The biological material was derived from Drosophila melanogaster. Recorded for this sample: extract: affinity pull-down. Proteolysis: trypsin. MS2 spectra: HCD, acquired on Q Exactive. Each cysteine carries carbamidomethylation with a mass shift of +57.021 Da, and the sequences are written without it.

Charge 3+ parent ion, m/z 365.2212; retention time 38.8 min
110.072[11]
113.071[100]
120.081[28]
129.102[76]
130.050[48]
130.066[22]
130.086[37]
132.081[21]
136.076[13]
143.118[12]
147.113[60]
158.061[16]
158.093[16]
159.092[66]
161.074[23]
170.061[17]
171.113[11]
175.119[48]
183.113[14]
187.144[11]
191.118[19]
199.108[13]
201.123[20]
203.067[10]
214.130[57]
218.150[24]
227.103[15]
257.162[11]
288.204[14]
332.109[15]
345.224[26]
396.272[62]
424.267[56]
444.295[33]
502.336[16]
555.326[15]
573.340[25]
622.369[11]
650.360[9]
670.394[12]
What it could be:
1) RGPLPEVAVR: 99%
PTMs: none; Formula: C48H84N16O13; Precursor mass error: +1.3 ppm; Backbone bonds with an ion: 6 of 9; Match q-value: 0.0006; Residues the ladder does not order: R1-G2, P3-L4, A8-V9
Annotated peaks:
158.093 → y1-NH3
175.119 → y1
214.130 → b2
257.162 → y2-NH3
345.224 → y3
396.272 → a4
424.267 → b4
444.295 → y4
555.326 → y5-H2O
573.340 → y5
622.369 → a6
650.360 → b6
670.394 → y6